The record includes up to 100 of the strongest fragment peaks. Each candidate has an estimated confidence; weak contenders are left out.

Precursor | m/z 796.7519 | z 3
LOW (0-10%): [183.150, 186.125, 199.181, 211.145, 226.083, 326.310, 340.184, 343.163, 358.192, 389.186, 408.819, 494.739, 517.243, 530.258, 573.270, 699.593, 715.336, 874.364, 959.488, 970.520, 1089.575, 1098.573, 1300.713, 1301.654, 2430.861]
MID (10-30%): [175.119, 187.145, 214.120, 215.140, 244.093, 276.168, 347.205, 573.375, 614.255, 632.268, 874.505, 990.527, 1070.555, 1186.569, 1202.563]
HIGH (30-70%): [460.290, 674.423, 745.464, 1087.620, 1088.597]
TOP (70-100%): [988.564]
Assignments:
ion	m/z
y1	175.119
NV-CO internal	186.125
a2	187.145
NV internal	214.120
b2	215.140
EN-H2O internal	226.083
EN internal	244.093
y2	276.168
ENV internal	343.163
y3	347.205
PGFS internal	389.186
y4	460.290
PGFSGA internal	517.243
y5	573.375
y6	674.423
y7	745.464
y8	874.505
b10	959.488
y10	1087.620
b12	1202.563
b13	1301.654
Proposed peptide: LTPGFSGADLENVVNEATILATR (0.99)
Formula: C104H170N28O36; Precursor error: +0.3 ppm; Cleavages seen: 12 of 22; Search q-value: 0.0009; Species: Plasmodium falciparum; Residues whose order the peaks leave open: L1-T2, P3-L10, E11-N12, V14-N15

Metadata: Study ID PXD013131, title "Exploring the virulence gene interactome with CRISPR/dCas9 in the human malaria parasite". The sample under study is from Plasmodium falciparum 3D7. Recorded for this sample: strain: 3D7. Protease: trypsin. Instrument = Q Exactive HF-X; fragmentation = HCD.